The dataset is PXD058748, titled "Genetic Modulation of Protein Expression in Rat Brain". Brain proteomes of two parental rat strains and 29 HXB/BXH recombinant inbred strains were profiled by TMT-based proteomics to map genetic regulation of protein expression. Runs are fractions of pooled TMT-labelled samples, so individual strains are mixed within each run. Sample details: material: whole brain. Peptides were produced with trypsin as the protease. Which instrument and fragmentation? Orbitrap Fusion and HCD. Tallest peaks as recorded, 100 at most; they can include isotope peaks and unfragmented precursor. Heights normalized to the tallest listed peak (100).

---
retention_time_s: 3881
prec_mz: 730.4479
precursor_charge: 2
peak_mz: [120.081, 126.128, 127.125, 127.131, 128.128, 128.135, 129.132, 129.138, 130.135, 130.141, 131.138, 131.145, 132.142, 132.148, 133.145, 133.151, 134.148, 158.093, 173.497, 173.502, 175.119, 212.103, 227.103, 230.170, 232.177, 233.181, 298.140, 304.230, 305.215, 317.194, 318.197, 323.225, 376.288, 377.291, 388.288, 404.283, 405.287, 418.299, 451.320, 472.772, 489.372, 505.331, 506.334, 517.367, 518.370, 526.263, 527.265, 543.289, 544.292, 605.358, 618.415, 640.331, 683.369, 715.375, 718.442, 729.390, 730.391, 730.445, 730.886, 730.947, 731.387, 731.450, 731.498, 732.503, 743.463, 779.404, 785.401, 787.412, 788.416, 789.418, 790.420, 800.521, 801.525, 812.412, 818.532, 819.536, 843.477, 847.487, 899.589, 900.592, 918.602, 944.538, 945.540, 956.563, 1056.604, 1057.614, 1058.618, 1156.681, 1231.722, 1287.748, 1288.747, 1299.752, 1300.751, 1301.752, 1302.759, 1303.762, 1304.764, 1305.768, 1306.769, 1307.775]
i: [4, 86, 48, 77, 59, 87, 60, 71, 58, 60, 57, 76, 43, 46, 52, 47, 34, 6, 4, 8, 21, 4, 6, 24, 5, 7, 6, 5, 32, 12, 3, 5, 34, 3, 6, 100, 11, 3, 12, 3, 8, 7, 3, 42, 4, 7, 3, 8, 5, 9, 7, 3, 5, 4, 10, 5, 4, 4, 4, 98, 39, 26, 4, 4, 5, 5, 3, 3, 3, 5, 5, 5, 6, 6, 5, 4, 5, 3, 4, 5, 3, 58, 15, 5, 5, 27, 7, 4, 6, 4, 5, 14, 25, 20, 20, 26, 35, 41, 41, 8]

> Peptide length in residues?
A total of 11 residues.

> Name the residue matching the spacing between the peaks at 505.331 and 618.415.
Here the gap is 113.084, a match for leucine or isoleucine (L/I) with its residue mass of 113.084.

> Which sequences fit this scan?
(tmtpro)-VTLLSVPEAAR [0.90]

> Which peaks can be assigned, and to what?
175.119: y1 +R
317.194: y3 +AA
543.289: y5 +PE
1056.604: y10
404.283: b1 +(tmtpro)-V
505.331: b2 +T
618.415: b3 +L
818.532: b5 +LS
158.093: y1-NH3
526.263: y5-NH3
800.521: b5-H2O
899.589: b6-H2O
376.288: a1
730.445: precursor++
298.140: int(PEA)
305.215: cleaved tag
126.128: reporter
127.125: reporter
127.131: reporter
128.128: reporter
128.135: reporter
129.132: reporter
129.138: reporter
130.135: reporter
130.141: reporter
131.138: reporter
131.145: reporter
132.142: reporter
132.148: reporter
133.145: reporter
133.151: reporter
134.148: reporter
318.197: y3 13C
377.291: a1 13C
405.287: b1 13C
506.334: b2 13C
527.265: y5-NH3 13C
544.292: y5 13C
819.536: b5 13C
900.592: b6-H2O 13C

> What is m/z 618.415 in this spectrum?
mz=618.415; ion=b3; description=the first 3 residues (VTL), charge 1+

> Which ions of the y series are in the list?
y1, y3, y5 and y10.

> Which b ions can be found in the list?
b1, b2, b3 and b5.